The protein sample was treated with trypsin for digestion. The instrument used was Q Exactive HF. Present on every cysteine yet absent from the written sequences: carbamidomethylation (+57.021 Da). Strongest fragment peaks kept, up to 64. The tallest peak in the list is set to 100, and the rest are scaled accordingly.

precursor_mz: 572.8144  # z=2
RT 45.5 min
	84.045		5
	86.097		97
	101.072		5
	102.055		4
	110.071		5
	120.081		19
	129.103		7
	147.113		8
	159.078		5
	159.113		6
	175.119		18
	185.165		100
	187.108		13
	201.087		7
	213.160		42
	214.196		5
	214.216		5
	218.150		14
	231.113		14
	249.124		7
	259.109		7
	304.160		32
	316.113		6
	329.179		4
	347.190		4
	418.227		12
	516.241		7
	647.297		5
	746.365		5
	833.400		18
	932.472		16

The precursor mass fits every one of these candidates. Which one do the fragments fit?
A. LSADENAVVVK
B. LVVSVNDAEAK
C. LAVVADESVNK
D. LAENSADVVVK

LVVSVNDAEAK, labeled B. b and y ions with a match: 1 for A, 9 for B, 1 for C and 1 for D.

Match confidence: 99%
Marked peaks: imm E-H2O at 84.045 | imm L/I at 86.097 | imm E at 102.055 | y1-H2O at 129.103 | y1 at 147.113 | int VS-CO at 159.113 | a2 at 185.165 | int VS at 187.108 | int AE at 201.087 | b2 at 213.160 | y2 at 218.150 | int DAE at 316.113 | y3-H2O at 329.179 | y3 at 347.190 | y4 at 418.227 | y6 at 647.297 | y7 at 746.365 | y8 at 833.400 | y9 at 932.472